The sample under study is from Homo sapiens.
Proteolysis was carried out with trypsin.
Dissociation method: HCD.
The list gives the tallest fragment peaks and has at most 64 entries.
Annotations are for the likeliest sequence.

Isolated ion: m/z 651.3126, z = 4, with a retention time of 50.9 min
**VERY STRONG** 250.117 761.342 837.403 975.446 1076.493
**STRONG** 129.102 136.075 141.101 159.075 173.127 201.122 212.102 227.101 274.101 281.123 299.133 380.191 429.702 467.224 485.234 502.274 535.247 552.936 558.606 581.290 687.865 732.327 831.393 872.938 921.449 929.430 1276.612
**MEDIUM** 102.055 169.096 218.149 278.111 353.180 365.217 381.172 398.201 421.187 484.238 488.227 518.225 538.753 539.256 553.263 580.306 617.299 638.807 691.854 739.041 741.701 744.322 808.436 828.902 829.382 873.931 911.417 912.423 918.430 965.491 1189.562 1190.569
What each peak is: y2+ 218.149; y3+ 365.217; y4+ 502.274; y5+ 617.299; y6+ 732.327; y7+ 831.393; y8+ 918.430; y9+ 975.446; y9++ 488.227; y10+ 1076.493; y10++ 538.753; y12+ 1276.612; y12++ 638.807; y16++ 837.403; y16+++ 558.606; y18++ 921.449; b2+ 278.111; b4+ 535.247; b6+ 761.342; b6++ 381.172; b7++ 429.702; b8+ 929.430; y1-H2O+ 129.102; y2-NH3+ 201.122; b4-NH3+ 518.225; b6-NH3+ 744.322; b7-NH3++ 421.187; b8-H2O+ 911.417; a2+ 250.117; PA-CO internal 141.101; TG internal 159.075; PA internal 169.096; PN internal 212.102; EP internal 227.101; PNS-H2O internal 281.123; PNS internal 299.133; PAPN internal 380.191; PNSV internal 398.201; PAPNS internal 467.224; KEPE internal 484.238; PNSVS internal 485.234; immonium E 102.055; immonium Y 136.075; y10++ isotope 539.256
Possible sequences:
1. NYKEPEPAPNSVSITGSVDDHFAK [near certain, 99%]
Modifications: none
Precursor error: -5.1 ppm
Share of listed intensity explained: 78%
Cleavages seen: 15 of 23
From protein: Transcription cofactor vestigial-like protein 4 (VGLL4, Q14135)
Protein's organism: Homo sapiens
Measured neutral mass: 2601.221 Da
Stretches of unproven order: N1-Y2, K3-E4, P5-E6, P9-V12, S13-I14, A23-K24